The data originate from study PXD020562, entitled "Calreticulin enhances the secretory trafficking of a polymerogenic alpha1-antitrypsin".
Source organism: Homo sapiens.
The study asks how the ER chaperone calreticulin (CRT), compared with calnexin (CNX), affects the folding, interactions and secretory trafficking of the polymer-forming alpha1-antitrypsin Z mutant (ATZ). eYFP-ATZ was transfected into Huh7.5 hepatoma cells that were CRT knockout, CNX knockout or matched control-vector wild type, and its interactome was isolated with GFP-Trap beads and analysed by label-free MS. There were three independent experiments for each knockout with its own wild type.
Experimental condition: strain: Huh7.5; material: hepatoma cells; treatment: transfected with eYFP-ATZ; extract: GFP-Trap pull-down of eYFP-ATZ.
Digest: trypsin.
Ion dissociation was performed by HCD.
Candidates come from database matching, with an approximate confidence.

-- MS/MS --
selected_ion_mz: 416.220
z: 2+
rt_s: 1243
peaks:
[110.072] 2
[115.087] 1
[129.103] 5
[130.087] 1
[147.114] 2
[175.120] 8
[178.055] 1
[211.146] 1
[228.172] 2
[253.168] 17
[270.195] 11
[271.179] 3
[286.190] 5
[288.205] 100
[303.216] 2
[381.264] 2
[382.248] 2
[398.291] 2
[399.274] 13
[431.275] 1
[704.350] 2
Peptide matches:
- EAAEAGRK (0.90)
Modifications: none; Calculated mass: 830.4246 Da; Share of listed intensity explained: 9%; Bonds covered: 3 of 7; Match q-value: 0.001; Protein: Unconventional myosin-XVIIIa (MYO18A, Q92614); Measured neutral mass: 830.425 Da; Order not shown by the fragments: E1-E4, A5-G6
Fragment assignments:
* 147.114 = y1 +K
* 303.216 = y2 +R
* 431.275 = y4 +AG
* 129.103 = y1-H2O
* 130.087 = y1-NH3
* 286.190 = y2-NH3